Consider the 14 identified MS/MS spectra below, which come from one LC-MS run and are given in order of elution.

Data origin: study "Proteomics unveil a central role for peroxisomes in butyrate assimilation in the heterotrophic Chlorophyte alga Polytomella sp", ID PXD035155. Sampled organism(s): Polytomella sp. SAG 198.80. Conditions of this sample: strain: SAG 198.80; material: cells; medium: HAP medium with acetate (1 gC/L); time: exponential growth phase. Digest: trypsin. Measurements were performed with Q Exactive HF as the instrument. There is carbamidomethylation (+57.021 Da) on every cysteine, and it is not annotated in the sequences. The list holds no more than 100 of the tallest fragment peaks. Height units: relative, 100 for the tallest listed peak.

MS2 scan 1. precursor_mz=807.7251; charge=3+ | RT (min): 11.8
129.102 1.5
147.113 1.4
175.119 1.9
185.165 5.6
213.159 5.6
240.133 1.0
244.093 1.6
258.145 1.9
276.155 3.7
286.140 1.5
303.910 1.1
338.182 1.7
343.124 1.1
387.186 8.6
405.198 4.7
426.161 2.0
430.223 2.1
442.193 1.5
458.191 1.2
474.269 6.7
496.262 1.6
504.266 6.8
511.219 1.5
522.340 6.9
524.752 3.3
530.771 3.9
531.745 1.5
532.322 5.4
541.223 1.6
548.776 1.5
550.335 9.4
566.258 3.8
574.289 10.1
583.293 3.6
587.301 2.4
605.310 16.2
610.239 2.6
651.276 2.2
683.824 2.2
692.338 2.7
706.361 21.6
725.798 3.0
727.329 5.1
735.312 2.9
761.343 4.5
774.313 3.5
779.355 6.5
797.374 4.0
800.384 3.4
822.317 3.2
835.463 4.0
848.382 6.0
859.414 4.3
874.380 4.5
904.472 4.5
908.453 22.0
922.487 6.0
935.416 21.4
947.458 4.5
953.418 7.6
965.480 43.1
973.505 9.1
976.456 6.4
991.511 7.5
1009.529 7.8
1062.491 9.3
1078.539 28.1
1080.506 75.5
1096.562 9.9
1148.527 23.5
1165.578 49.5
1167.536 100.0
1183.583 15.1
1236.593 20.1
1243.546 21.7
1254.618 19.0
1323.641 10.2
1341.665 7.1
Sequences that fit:
* VLLSHPTSSSSSASN(deam)GTTTTVEEK	0.90
PTMs: deamidation on N15
Calculated mass: 2420.1555 Da
Mass error: -0.8 ppm
Matched intensity: 61%
Measured neutral mass: 2420.153 Da
Residues the ladder does not order: V1-L2, L3-H5, P6-S8, S12-A13
Fragment assignments:
- y1-H2O, 129.102
- y1, 147.113
- a2, 185.165
- b2, 213.159
- y2-H2O, 258.145
- y2, 276.155
- int(PTS), 286.140
- int(LSH), 338.182
- y3-H2O, 387.186
- y3, 405.198
- b10-H2O^2, 496.262
- y4, 504.266
- a5, 522.340
- b5-H2O, 532.322
- b5, 550.335
- b12-H2O^2, 583.293
- y5-H2O, 587.301
- y5, 605.310
- y6, 706.361
- b8, 835.463
- y8, 908.453
- y9, 965.480
- b10-H2O, 991.511
- b10, 1009.529
- y10-H2O, 1062.491
- y10, 1080.506
- b11, 1096.562
- b12-H2O, 1165.578
- y11, 1167.536
- b14-H2O, 1323.641
- b14, 1341.665

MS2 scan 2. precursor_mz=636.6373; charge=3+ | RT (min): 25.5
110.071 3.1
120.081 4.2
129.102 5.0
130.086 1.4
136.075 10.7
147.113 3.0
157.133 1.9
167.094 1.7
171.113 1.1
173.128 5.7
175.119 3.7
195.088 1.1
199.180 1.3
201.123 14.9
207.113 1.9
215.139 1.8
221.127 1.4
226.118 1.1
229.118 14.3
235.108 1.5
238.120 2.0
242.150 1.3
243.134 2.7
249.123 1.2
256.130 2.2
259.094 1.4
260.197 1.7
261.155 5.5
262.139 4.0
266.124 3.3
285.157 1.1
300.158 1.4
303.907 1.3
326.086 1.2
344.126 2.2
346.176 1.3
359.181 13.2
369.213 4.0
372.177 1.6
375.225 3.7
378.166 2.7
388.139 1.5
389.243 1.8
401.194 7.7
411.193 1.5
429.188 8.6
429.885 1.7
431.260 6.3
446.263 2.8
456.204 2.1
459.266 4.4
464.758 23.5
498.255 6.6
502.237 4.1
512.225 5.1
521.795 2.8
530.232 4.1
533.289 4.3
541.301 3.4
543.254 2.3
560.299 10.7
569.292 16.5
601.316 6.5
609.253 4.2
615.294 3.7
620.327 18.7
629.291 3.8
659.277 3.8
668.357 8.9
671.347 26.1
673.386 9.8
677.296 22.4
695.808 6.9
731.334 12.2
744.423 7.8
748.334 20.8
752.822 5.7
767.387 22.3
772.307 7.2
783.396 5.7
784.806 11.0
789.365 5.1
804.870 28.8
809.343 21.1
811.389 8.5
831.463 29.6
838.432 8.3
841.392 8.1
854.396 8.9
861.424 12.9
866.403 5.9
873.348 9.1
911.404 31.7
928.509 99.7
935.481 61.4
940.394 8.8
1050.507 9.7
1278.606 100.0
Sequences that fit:
* VTYAGHPMDPAFSSALDK selected as M+1	0.99
PTMs: none
Calculated mass: 1905.8931 Da
Matched intensity: 34%
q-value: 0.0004
Measured neutral mass: 1906.890 Da (M+1 peak)
Residues the ladder does not order: V1-T2, Y3-H6, P7-M8
Fragment assignments:
- immonium H, 110.071
- immonium F, 120.081
- y1-H2O, 129.102
- y1-NH3, 130.086
- immonium Y, 136.075
- y1, 147.113
- a2, 173.128
- b2, 201.123
- y2, 262.139
- int(AGH), 266.124
- int(PMD), 344.126
- b3-H2O, 346.176
- y3, 375.225
- int(YAGH), 429.188
- y4, 446.263
- y5, 533.289
- y6, 620.327
- b14^2, 731.334
- y7, 767.387
- y8, 838.432
- y9, 935.481
- y10, 1050.507
- y12, 1278.606

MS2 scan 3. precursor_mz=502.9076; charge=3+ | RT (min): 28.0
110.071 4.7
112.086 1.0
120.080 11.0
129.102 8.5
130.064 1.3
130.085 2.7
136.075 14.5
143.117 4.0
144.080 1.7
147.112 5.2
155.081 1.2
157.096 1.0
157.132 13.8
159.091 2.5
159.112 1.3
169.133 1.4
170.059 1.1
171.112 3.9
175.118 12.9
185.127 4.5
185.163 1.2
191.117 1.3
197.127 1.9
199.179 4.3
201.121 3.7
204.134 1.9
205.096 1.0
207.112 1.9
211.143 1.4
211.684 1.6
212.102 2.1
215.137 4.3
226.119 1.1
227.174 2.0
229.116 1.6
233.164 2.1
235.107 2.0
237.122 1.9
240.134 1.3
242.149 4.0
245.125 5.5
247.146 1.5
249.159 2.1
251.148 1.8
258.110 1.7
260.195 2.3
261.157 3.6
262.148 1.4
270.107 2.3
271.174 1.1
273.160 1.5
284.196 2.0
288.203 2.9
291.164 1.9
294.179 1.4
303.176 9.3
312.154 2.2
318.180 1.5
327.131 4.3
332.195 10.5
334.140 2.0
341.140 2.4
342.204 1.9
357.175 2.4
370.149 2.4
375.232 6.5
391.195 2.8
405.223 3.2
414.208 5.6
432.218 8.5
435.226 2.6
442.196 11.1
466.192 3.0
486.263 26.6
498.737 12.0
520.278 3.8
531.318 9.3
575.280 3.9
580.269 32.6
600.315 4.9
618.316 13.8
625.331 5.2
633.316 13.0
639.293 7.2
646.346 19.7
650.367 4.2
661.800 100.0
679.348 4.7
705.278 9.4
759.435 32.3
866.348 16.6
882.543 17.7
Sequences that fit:
* AIYYLGADSVEGAR with a sodium ion in place of a proton (+21.982 Da); the site is not settled	0.90
Measured neutral mass: 1505.701 Da
Fragment assignments:
- immonium R-NH3, 112.086
- immonium Y, 136.075
- int(LG-CO), 143.117
- a2, 157.132
- int(LG), 171.112
- y1, 175.118
- b2, 185.127
- int(VE-CO), 201.121
- int(VE), 229.116
- int(LGA), 242.149
- y3, 303.176
- int(YY), 327.131
- int(VEGA), 357.175
- y4-H2O, 414.208
- y4, 432.218
- y9^2, 442.196
- y10^2, 498.737
- y11^2, 580.269
- y6, 618.316
- y12^2, 661.800

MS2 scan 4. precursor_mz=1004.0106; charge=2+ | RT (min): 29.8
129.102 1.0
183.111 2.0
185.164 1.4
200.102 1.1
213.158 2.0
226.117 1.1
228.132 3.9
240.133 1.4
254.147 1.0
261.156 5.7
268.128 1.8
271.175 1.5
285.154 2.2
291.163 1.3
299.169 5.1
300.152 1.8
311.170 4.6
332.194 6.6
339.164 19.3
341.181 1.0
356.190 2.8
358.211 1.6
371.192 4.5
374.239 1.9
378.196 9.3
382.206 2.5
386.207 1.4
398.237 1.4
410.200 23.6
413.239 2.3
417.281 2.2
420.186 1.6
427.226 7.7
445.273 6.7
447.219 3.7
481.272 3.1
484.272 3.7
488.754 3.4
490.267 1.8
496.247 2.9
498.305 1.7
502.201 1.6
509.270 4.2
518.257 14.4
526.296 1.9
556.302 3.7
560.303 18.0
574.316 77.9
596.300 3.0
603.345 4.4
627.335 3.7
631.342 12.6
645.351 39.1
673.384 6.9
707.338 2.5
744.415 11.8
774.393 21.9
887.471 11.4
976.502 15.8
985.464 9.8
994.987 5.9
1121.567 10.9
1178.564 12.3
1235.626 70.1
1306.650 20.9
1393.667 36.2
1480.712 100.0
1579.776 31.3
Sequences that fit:
* QVGAAVSSAGGSFLEAPVSGSK selected as M+1	0.99
PTMs: none
Calculated mass: 2005.0116 Da
Matched intensity: 75%
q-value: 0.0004
Measured neutral mass: 2006.007 Da (M+1 peak)
Residues the ladder does not order: Q1-V2, S12-F13, P17-V18, G20-K22
Fragment assignments:
- y1-H2O, 129.102
- int(GAA), 200.102
- b2, 228.132
- int(FL), 261.156
- b3-NH3, 268.128
- b3, 285.154
- y3, 291.163
- int(VGAA), 299.169
- b4-NH3, 339.164
- int(PVSG), 341.181
- b4, 356.190
- y4, 378.196
- b5-NH3, 410.200
- b5, 427.226
- b6-NH3, 509.270
- b6, 526.296
- y6-H2O, 556.302
- y6, 574.316
- b7-NH3, 596.300
- y7-H2O, 627.335
- y7, 645.351
- y8, 774.393
- y9, 887.471
- prec-NH3^2, 994.987
- y11, 1121.567
- y13, 1235.626
- y14, 1306.650
- y15, 1393.667
- y16, 1480.712
- y17, 1579.776

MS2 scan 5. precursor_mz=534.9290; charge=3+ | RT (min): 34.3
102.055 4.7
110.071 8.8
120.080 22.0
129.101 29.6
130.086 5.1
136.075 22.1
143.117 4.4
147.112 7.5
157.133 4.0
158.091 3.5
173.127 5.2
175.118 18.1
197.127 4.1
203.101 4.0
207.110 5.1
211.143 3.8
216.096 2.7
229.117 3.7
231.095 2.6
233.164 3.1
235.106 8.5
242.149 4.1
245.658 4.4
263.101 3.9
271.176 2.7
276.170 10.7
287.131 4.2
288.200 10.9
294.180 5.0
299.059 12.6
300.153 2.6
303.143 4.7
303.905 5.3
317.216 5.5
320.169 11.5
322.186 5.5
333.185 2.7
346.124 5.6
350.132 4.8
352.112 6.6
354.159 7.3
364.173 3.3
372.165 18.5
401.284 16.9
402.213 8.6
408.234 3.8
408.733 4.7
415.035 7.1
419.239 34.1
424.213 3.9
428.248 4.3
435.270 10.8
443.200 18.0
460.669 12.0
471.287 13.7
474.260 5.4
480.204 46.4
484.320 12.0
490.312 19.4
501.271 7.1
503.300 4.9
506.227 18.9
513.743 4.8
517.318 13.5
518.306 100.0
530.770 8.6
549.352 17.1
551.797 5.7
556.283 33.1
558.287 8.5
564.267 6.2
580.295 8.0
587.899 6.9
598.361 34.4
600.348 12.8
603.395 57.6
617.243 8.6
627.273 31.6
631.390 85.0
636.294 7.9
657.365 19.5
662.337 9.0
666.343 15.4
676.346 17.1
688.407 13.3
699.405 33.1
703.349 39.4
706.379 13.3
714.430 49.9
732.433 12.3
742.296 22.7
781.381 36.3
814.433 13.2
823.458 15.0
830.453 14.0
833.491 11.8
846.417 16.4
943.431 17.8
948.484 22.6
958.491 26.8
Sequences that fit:
* YRVVLTEDFKDW(diox)	0.90
PTMs: dioxidation on W12
Calculated mass: 1601.7726 Da
Mass error: -4.6 ppm
Matched intensity: 40%
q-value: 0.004
Measured neutral mass: 1601.765 Da
Residues the ladder does not order: Y1-R2, D11-W12
Fragment assignments:
- immonium E, 102.055
- immonium F, 120.080
- immonium Y, 136.075
- b2-NH3, 303.143
- b2, 320.169
- int(TED), 346.124
- y2, 352.112
- b3-NH3, 402.213
- b3, 419.239
- y3, 480.204
- a4, 490.312
- b4-NH3, 501.271
- b4, 518.306
- a5, 603.395
- y4, 627.273
- b5, 631.390
- b6-H2O, 714.430
- b6, 732.433
- y5, 742.296
- b8-H2O, 958.491

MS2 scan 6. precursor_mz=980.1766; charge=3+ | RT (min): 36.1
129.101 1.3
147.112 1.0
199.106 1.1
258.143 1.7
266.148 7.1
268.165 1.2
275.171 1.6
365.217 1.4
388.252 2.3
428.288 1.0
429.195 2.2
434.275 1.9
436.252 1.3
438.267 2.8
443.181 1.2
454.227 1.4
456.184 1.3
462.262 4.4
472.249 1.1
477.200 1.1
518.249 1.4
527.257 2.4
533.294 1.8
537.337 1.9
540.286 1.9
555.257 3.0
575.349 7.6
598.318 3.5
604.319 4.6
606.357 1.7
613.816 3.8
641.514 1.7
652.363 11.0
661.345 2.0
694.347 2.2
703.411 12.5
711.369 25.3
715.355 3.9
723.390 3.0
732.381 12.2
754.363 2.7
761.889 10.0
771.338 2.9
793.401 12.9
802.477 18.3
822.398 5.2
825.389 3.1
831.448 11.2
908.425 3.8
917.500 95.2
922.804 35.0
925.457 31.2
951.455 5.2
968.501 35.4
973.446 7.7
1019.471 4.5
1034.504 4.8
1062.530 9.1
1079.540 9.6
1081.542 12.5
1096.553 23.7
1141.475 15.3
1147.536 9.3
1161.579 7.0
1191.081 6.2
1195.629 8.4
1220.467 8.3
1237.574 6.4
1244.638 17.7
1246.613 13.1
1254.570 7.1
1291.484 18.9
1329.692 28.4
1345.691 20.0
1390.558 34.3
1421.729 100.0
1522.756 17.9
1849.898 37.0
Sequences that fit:
* VAPPAPVLGAVDPTETPEVQHVQSEIQK selected as M+2	0.99
PTMs: none
Calculated mass: 2935.5291 Da
Matched intensity: 50%
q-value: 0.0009
Measured neutral mass: 2937.508 Da (M+2 peak)
Residues the ladder does not order: V1-A2, V7-G9, A10-D12, P13-E15, P17-E18, S24-E25
Fragment assignments:
- y1-H2O, 129.101
- y1, 147.112
- int(PT), 199.106
- y2-NH3, 258.143
- int(APP), 266.148
- b3, 268.165
- y2, 275.171
- b4, 365.217
- y3, 388.252
- int(PTET), 429.195
- b5, 436.252
- int(PVLGA), 438.267
- int(PEVQ), 454.227
- b6, 533.294
- int(PVLGAV), 537.337
- y9-NH3^2, 540.286
- int(PPAPVL), 575.349
- y10^2, 598.318
- y5, 604.319
- y12^2, 711.369
- y6-NH3, 715.355
- y6, 732.381
- y13^2, 761.889
- b9, 802.477
- y7, 831.448
- y26^3, 922.804
- y16^2, 925.457
- y8, 968.501
- y9-NH3, 1079.540
- y9, 1096.553
- y10, 1195.629
- y12, 1421.729
- y13, 1522.756
- y16, 1849.898

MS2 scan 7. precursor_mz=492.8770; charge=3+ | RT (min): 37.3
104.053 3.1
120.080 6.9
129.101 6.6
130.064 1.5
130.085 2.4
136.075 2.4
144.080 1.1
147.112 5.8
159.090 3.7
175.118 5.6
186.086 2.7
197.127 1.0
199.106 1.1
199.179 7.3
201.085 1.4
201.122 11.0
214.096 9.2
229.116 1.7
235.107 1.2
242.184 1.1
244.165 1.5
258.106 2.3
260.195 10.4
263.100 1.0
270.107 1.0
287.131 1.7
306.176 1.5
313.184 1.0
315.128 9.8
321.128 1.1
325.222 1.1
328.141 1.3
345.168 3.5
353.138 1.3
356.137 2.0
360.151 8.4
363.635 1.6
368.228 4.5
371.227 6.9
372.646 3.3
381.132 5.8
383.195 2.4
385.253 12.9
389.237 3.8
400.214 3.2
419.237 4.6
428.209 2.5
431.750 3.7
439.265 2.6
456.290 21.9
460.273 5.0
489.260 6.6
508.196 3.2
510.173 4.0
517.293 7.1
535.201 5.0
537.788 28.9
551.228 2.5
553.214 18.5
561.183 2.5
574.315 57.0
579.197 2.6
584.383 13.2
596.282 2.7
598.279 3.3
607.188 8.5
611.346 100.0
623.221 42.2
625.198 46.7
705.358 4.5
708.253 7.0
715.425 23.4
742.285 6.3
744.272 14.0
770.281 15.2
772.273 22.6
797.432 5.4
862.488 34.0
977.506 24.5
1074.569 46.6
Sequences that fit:
* DLQEDFMGGAELK and an aluminium ion in place of three protons (+23.958 Da), position not fixed by the fragments	0.90
Measured neutral mass: 1475.609 Da
Fragment assignments:
- immonium M, 104.053
- immonium F, 120.080
- y1-H2O, 129.101
- y1-NH3, 130.085
- y1, 147.112
- int(GGA), 186.086
- y2-H2O, 242.184
- int(GAE), 258.106
- y2, 260.195
- int(GGAE), 315.128
- a3, 353.138
- y3-H2O, 371.227
- b3, 381.132
- y3, 389.237
- y4, 460.273
- b4, 510.173
- y5, 517.293
- y6, 574.315
- b5-H2O, 607.188
- b5, 625.198
- y7, 705.358
- a6, 744.272
- b6, 772.273

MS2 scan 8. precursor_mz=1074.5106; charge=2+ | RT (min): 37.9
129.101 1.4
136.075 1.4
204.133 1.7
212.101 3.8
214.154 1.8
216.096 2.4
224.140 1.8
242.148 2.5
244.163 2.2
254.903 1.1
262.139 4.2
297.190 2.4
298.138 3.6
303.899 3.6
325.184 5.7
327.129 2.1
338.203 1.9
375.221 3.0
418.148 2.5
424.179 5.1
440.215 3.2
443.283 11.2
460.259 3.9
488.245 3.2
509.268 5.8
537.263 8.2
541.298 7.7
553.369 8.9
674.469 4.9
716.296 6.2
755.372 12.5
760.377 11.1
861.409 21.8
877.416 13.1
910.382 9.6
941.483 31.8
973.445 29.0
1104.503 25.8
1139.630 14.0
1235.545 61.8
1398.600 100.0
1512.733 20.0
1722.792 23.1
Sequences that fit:
* VLPDPNLYMNETAQDAIDK selected as M+1	0.90
PTMs: none
Calculated mass: 2146.0252 Da
Matched intensity: 63%
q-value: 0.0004
Measured neutral mass: 2147.007 Da (M+1 peak)
Residues the ladder does not order: V1-D4, P5-L7, N10-E11, A13-A16, D18-K19
Fragment assignments:
- y1-H2O, 129.101
- immonium Y, 136.075
- int(PN), 212.101
- y2, 262.139
- int(PNL), 325.184
- int(DPN), 327.129
- y3, 375.221
- int(PDPN), 424.179
- int(PNLY), 488.245
- int(PDPNL), 537.263
- y7, 760.377
- y8, 861.409
- y9-NH3, 973.445
- y10, 1104.503
- y11, 1235.545
- y12, 1398.600
- y15, 1722.792

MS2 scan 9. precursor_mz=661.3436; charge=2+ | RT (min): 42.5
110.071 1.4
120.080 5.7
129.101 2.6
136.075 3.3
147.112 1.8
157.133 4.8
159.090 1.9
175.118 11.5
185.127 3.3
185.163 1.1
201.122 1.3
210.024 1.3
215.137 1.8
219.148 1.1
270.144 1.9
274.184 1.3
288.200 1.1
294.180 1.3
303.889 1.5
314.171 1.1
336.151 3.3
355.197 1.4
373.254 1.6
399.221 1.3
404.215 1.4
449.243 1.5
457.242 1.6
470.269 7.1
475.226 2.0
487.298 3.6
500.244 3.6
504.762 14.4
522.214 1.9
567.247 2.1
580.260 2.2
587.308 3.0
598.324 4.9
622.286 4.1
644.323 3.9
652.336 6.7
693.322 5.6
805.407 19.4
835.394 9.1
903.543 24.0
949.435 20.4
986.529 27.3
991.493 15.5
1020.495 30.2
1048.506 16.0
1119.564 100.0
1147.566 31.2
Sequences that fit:
* AIEWAIENVVR with a sodium ion in place of a proton (+21.982 Da); the site is not settled	0.90
Measured neutral mass: 1320.673 Da
Fragment assignments:
- a2, 157.133
- immonium W, 159.090
- y1, 175.118
- b2, 185.127
- y2, 274.184
- int(AIE), 314.171
- b3, 336.151
- y3, 373.254
- y4-NH3, 470.269
- y4, 487.298
- int(WAIE), 500.244
- y5-H2O, 598.324
- prec-H2O^2, 652.336
- b7, 835.394
- b8, 949.435
- y8, 986.529
- b9, 1048.506
- y9-H2O, 1119.564
- b10, 1147.566

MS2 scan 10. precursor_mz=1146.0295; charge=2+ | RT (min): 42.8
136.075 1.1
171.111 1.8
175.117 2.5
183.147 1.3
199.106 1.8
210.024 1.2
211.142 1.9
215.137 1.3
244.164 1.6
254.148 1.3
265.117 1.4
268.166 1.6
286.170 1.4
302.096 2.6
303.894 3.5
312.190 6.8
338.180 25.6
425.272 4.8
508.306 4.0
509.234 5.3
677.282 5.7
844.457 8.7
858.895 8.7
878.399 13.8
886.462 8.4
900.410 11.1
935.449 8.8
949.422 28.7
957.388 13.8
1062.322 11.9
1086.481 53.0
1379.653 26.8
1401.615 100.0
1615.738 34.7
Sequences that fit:
* TPILTM(ox)DVWEHAYYVDYR selected as M+3	0.99
PTMs: oxidation on M6
Calculated mass: 2287.0620 Da
Matched intensity: 61%
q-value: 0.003
Measured neutral mass: 2290.044 Da (M+3 peak)
Residues the ladder does not order: T1-P2, T5-V8, W9-E10, Y13-D16
Fragment assignments:
- immonium Y, 136.075
- a2, 171.111
- y1, 175.117
- int(PI-CO), 183.147
- b2, 199.106
- int(PI), 211.142
- int(LT), 215.137
- b3, 312.190
- y2, 338.180
- b4, 425.272
- b5-H2O, 508.306
- y6, 878.399
- y7, 949.422
- y8, 1086.481
- y10, 1401.615

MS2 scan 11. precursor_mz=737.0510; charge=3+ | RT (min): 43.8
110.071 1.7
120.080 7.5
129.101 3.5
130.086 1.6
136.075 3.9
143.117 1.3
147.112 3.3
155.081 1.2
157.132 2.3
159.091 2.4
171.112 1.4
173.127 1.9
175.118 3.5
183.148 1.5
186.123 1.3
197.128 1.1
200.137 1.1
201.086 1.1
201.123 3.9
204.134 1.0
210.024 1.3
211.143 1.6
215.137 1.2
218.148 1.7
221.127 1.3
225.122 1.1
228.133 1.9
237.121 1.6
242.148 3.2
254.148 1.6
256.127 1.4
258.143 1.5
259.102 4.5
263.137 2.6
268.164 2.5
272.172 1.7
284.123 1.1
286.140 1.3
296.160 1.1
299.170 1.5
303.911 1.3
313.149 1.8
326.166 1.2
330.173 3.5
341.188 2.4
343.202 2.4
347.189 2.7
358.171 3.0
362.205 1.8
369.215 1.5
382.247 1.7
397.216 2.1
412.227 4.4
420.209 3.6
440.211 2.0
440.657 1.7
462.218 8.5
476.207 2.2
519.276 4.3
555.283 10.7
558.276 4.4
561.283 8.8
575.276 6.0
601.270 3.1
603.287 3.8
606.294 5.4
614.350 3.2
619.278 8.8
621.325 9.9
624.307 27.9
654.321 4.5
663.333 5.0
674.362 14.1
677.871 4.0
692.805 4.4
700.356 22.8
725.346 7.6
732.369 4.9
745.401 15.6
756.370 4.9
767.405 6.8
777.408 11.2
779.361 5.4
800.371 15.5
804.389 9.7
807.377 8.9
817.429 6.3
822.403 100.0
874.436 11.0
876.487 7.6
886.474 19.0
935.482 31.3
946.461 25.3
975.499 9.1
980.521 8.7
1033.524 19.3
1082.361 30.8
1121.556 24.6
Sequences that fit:
* GSNVYVVTGPLWLPTPDAHGK selected as M+1	0.99
PTMs: none
Calculated mass: 2207.1375 Da
Matched intensity: 44%
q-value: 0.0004
Measured neutral mass: 2208.131 Da (M+1 peak)
Residues the ladder does not order: G1-N3, Y5-V7, T8-L11, P16-D17
Fragment assignments:
- immonium H, 110.071
- y1-H2O, 129.101
- y1-NH3, 130.086
- immonium Y, 136.075
- y1, 147.112
- immonium W, 159.091
- y2-H2O, 186.123
- y2, 204.134
- int(TGP), 256.127
- int(VTG), 258.143
- b3, 259.102
- int(GPL), 268.164
- int(PDA), 284.123
- int(PTP), 296.160
- a4, 330.173
- y3, 341.188
- b4, 358.171
- int(VYV), 362.205
- y4, 412.227
- y10^2, 561.283
- b6-NH3, 603.287
- y6-H2O, 606.294
- int(PTPDAH), 619.278
- y6, 624.307
- y7, 725.346
- y14^2, 745.401
- y8-H2O, 804.389
- y8, 822.403
- y9, 935.482
- y10, 1121.556

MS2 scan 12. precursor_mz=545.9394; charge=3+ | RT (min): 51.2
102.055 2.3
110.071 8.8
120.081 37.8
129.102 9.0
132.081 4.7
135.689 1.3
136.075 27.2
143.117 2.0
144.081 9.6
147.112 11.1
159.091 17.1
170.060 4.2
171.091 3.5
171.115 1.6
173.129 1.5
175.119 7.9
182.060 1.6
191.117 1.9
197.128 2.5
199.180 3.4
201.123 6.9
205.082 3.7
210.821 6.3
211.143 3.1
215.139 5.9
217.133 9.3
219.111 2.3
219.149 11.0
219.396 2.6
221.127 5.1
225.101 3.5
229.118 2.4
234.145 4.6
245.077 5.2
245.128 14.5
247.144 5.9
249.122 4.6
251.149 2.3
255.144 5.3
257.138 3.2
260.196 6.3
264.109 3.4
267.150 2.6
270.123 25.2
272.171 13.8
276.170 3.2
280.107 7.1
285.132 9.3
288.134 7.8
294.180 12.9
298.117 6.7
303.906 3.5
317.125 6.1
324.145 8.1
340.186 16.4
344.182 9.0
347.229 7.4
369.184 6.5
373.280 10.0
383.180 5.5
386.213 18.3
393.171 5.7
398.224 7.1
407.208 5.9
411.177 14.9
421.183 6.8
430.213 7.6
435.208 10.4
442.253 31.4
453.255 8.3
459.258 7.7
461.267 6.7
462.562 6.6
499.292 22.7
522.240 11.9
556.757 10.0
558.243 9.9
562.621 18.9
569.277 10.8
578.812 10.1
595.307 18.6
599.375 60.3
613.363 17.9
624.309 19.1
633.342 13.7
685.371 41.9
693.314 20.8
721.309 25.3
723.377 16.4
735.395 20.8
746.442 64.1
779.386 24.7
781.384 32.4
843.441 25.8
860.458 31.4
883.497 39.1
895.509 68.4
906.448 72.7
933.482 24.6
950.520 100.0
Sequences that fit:
* EWYSWHFPELIK selected as M+1	0.99
PTMs: none
Calculated mass: 1633.7929 Da
Matched intensity: 28%
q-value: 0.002
Measured neutral mass: 1634.796 Da (M+1 peak)
Residues the ladder does not order: E1-Y3, S4-W5, P8-E9
Fragment assignments:
- a1, 102.055
- immonium H, 110.071
- immonium F, 120.081
- y1-H2O, 129.102
- immonium Y, 136.075
- y1, 147.112
- immonium W, 159.091
- y2, 260.196
- a2, 288.134
- b2-H2O, 298.117
- int(PEL), 340.186
- y3, 373.280
- int(SWH), 411.177
- y7^2, 442.253
- b8-H2O^2, 558.243
- y9^2, 578.812
- y5, 599.375
- y6, 746.442
- y7, 883.497

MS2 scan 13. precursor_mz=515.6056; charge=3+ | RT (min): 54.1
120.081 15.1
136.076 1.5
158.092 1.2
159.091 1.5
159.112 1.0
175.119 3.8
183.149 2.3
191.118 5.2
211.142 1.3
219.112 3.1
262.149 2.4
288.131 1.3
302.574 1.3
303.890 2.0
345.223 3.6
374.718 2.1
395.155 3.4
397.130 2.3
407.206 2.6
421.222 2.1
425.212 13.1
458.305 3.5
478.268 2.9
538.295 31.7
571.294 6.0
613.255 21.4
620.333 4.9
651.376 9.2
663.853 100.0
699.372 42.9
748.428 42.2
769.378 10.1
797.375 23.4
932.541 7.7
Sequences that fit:
* FASVADLAPLLYSR and a sodium ion in place of a proton (+21.982 Da), position not fixed by the fragments	0.90
Measured neutral mass: 1543.795 Da
Fragment assignments:
- immonium F, 120.081
- immonium Y, 136.076
- y1-NH3, 158.092
- y1, 175.119
- int(PL-CO), 183.149
- a2, 191.118
- int(PL), 211.142
- b2, 219.112
- y2, 262.149
- b3-H2O, 288.131
- y6^2, 374.718
- y3-H2O, 407.206
- y3, 425.212
- y4, 538.295
- b6, 613.255
- y11^2, 620.333
- y5, 651.376
- y12^2, 663.853
- y13^2, 699.372
- y6, 748.428
- a8, 769.378
- b8, 797.375
- y8, 932.541

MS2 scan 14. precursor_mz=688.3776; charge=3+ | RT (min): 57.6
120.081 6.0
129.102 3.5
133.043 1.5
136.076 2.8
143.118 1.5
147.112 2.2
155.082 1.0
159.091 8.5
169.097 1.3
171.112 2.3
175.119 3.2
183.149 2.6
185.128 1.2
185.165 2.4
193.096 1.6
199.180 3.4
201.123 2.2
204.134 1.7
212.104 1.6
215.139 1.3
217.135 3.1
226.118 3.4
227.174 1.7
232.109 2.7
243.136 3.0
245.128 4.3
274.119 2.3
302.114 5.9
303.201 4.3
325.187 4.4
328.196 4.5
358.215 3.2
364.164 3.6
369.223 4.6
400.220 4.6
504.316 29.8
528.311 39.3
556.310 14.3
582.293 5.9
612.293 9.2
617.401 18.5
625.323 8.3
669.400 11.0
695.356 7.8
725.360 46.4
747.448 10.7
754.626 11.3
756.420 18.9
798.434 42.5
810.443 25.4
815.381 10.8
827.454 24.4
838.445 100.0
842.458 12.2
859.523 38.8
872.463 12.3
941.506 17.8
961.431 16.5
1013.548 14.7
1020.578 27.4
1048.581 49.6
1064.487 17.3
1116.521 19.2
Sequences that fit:
* RYEYLLPLWALDPQVGK selected as M+2	0.99
PTMs: none
Calculated mass: 2060.1095 Da
Matched intensity: 53%
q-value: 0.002
Measured neutral mass: 2062.111 Da (M+2 peak)
Residues the ladder does not order: R1-L5, P7-L8, L11-D12, P13-Q14
Fragment assignments:
- y1-H2O, 129.102
- immonium Y, 136.076
- y1, 147.112
- immonium W, 159.091
- int(AL), 185.128
- int(LL-CO), 199.180
- y2, 204.134
- int(PQ), 226.118
- int(LL), 227.174
- y3, 303.201
- int(PQV), 325.187
- y5, 528.311
- y6-H2O, 625.323
- b5, 725.360
- y7, 756.420
- y14-NH3^2, 798.434
- y8-NH3, 810.443
- y8, 827.454
- b6, 838.445
- y9, 1013.548
- b8, 1048.581